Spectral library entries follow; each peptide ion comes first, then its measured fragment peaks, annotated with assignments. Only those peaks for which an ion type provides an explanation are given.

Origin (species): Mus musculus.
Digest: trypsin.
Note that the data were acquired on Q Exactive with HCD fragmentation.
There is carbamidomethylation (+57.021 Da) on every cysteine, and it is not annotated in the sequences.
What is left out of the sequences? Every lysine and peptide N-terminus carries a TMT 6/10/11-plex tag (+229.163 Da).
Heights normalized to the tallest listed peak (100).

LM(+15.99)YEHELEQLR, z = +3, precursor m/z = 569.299
101.071 3 immonium Q
102.055 13 immonium E
110.072 100 immonium H
112.087 4 immonium R-NH3
136.076 22 immonium Y
158.092 11 y1-NH3
175.119 32 y1
215.139 4 int(EL-CO)
225.123 3 int(EL-H2O)
230.170 27 tag ion
239.114 4 int(EH-CO)
240.098 4 int(EQ-H2O)
243.134 4 int(EL)
249.098 9 int(EH-H2O)
258.108 4 int(EQ)
267.109 10 int(EH)
271.176 5 y2-NH3
288.203 4 y2
315.259 10 a1
343.254 27 b1
371.192 4 int(LEQ)
399.236 4 y3-NH3
416.262 16 y3
426.291 24 b2-CH4SO
460.231 6 b5 2+
462.748 7 y7 2+
490.289 16 b2
524.752 4 b6 2+
527.296 2 y4-H2O
545.304 14 y4
589.354 18 b3-CH4SO
625.360 5 a3
641.358 2 y5-NH3
653.353 8 b3
658.388 38 y5
718.397 34 b4-CH4SO
754.404 3 a4
769.420 8 y6-H2O
782.395 10 b4
787.430 25 y6
924.491 10 y7
Assignment confidence: firm